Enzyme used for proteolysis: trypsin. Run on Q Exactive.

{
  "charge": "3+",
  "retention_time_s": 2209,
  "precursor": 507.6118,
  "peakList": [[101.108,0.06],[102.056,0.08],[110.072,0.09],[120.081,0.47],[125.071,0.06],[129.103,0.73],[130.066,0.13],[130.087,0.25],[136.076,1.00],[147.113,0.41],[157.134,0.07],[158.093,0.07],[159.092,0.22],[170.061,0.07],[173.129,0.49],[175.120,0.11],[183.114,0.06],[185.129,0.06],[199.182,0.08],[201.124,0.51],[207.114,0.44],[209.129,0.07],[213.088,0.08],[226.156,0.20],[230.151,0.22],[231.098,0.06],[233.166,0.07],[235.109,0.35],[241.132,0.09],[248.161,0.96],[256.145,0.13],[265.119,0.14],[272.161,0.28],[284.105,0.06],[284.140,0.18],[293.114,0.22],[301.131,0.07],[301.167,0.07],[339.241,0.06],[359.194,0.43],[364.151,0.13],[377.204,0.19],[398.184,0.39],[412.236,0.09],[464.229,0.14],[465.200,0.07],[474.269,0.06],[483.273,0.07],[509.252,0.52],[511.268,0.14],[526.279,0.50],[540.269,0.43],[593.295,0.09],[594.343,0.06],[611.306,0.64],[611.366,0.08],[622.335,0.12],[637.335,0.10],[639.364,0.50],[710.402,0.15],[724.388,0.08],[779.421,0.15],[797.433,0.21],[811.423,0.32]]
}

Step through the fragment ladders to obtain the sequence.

With a charge of 3+, the precursor at m/z 507.6118 amounts to 1519.814 Da as a neutral molecule.

y ions in order from the C-terminus, measured from water plus a proton (19.018):
y1 147.113: +128.095 = K
y2 248.161: +101.048 = T
y3 377.204: +129.043 = E
y4 540.269: +163.065 = Y
y5 611.306: +71.037 = A
y6 724.388: +113.082 = L/I
y7 811.423: +87.035 = S
Step from the last y ion to MH+: 709.40 = a gap (residues unknown)

b series | from N-terminus | start H+ (1.007):
b2 226.156: +225.149 = a gap consistent with K + P
b3 412.236: +186.080 = W
b4 526.279: +114.043 = N
b5 639.364: +113.085 = L/I
b6 710.402: +71.038 = A
b7 797.433: +87.031 = S

Together the steps give [gap 225.149]WNLASLAYETK, with each open stretch written as its mass. Mass does not tell L from I, so L stands for either.

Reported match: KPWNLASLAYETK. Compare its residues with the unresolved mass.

The gap of 225.149 is KP, calculated 225.148.
Calculated mass 1519.803 Da; observed 1519.814 Da.

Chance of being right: 99%
Ion assignments:
- a1, 101.108
- immonium E, 102.056
- y1-H2O, 129.103
- y1-NH3, 130.087
- immonium Y, 136.076
- y1, 147.113
- int. LA-CO, 157.134
- immonium W, 159.092
- int. SL-CO, 173.129
- int. SL-H2O, 183.114
- int. LA, 185.129
- int. SL, 201.124
- int. AY-CO, 207.114
- b2-NH3, 209.129
- int. ET-H2O, 213.088
- b2, 226.156
- y2-H2O, 230.151
- int. ET, 231.098
- int. AY, 235.109
- y2, 248.161
- int. PW-CO, 256.145
- int. YE-CO, 265.119
- int. LAS, 272.161
- int. PW, 284.140
- int. YE, 293.114
- int. WN, 301.131
- y3-H2O, 359.194
- int. AYE, 364.151
- y3, 377.204
- int. PWN, 398.184
- b3, 412.236
- int. AYET, 465.200
- b4-NH3, 509.252
- int. PWNL, 511.268
- b4, 526.279
- y4, 540.269
- y5-H2O, 593.295
- y5, 611.306
- a5, 611.366
- b5-NH3, 622.335
- b11^2, 637.335
- b5, 639.364
- b6, 710.402
- y6, 724.388
- b7-H2O, 779.421
- b7, 797.433
- y7, 811.423